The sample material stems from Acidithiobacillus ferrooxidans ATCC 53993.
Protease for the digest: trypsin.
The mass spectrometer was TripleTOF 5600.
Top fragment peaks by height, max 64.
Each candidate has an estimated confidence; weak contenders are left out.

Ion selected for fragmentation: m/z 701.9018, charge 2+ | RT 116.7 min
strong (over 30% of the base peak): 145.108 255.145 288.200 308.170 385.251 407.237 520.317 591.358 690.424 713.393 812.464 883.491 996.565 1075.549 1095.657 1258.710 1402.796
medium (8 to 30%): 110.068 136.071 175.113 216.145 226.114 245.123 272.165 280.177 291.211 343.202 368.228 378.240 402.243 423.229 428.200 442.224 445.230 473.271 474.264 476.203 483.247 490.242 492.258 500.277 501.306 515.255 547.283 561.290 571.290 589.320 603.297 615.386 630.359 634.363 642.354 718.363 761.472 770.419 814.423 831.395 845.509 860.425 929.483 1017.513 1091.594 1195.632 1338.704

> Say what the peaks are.
y(2) +PR (272.165) | y(3) +L (385.251) | y(4) +D (500.277) | y(6) +AA (642.354) | y(7) +A (713.393) | y(8) +V (812.464) | y(9) +A (883.491) | y(10) +L (996.565) | y(11) +V (1095.657) | b(1) +[+144.1021]-Y (308.170) | b(2) +V (407.237) | b(3) +L (520.317) | b(4) +A (591.358) | b(5) +V (690.424) | b(6) +A (761.472) | y(2)-NH3 (255.145) | y(3)-NH3 (368.228) | y(4)-NH3 (483.247) | a(1) (280.177) | precursor (1402.796) | whole tag (145.108)

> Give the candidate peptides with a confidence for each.
[+144.1021]-YVLAVAAADLPR
Est. probability: 99%